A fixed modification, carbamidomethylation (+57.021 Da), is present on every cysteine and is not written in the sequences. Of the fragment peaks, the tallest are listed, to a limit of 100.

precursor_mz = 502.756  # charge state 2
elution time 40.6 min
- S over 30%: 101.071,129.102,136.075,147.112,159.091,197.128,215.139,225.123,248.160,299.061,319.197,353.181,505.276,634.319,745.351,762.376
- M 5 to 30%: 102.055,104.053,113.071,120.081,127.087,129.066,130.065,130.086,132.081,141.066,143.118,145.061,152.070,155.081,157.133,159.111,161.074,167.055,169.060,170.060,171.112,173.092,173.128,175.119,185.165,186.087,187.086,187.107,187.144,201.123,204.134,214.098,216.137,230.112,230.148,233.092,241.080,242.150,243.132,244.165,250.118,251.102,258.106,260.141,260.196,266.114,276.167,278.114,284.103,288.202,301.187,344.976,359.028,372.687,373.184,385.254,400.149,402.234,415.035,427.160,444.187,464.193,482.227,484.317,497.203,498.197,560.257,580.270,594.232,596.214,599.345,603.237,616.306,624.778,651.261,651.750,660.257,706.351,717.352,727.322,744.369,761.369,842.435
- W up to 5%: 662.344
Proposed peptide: ELQEWATK
Probability: 0.99
Mods: none | Backbone bonds with an ion: 6 of 7 | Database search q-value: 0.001
Labelled peaks: 215.139 = a2, 159.091 = imm. W, 745.351 = y6-17, 147.112 = y1, 634.319 = y5, 319.197 = y3, 101.071 = imm. Q, 248.160 = y2, 129.102 = y1-18, 762.376 = y6, 505.276 = y4, 225.123 = b2-18, 353.181 = b3-18, 130.086 = y1-17, 372.687 = y6-18(2+), 102.055 = a1, 258.106 = int. QE, 243.132 = b2, 242.150 = int. LQ, 616.306 = y5-18, 744.369 = y6-18, 482.227 = b4-18, 230.148 = y2-18, 173.092 = int. AT, 301.187 = y3-18, 155.081 = int. AT-18, 444.187 = int. QEW, 230.112 = int. QE-28

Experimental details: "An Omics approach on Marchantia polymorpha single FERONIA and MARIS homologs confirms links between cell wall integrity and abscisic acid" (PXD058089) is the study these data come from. Sample source (organism): Marchantia polymorpha. Experimental condition: run type: fraction series; material: thallus with rhizoids; pooled conditions: Tak-1, Tak-2, Mpfer-1, Mpmri-1; extract: strong cation exchange fractionation; fraction: SCX fraction 5. Proteins were digested with trypsin. Which instrument and fragmentation? Q Exactive Plus and HCD.